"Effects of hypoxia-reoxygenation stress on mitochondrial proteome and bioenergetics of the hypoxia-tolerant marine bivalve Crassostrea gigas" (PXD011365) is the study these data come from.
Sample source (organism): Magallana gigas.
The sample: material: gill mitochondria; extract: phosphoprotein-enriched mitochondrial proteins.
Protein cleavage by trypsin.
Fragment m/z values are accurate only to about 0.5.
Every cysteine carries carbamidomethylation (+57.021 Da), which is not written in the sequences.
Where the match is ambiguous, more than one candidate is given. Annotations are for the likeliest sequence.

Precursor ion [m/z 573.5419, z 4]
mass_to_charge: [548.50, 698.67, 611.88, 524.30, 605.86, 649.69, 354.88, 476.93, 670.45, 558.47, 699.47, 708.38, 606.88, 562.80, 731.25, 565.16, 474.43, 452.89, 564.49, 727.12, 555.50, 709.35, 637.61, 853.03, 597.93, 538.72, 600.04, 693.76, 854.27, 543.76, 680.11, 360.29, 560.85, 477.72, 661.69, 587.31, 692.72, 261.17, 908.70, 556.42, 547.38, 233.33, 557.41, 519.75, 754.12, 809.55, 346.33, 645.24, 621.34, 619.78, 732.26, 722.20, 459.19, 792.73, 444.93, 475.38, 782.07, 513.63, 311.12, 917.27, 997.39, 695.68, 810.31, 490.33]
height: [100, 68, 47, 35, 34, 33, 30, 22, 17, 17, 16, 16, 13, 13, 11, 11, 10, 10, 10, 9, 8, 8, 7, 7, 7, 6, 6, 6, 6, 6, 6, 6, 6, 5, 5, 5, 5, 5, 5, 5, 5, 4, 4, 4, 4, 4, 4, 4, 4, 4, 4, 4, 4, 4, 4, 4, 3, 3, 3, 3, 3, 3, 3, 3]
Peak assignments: 474.43 [y4]; 708.38 [y6 +PH]; 354.88 [y6++]; 476.93 [y8++ +LM]; 809.55 [y14++]; 853.03 [y15++ +S]; 611.88 [y16+++ +Q]; 649.69 [y17+++ +L]; 698.67 [y18+++ +F]; 459.19 [b4]; 587.31 [b5 +Q]; 731.25 [b7 +SG]; 548.50 [b10++ +TTY]; 670.45 [b12++ +KD]; 727.12 [b13++ +L]; 475.38 [y4 iso1]; 709.35 [y6 iso1]; 732.26 [b7 iso1]
Rank 1: TPFLQSGTTYKDLMPHDLAR (confident)
Molecular formula: C102H159N27O31S
Calculated mass: 2290.1416 Da
Error: -1.4 ppm
Bonds covered: 11 of 19
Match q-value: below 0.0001
Protein: acetyl-CoA C-acyltransferase (A0A8W8KQB7)
Observed mass: 2290.138 Da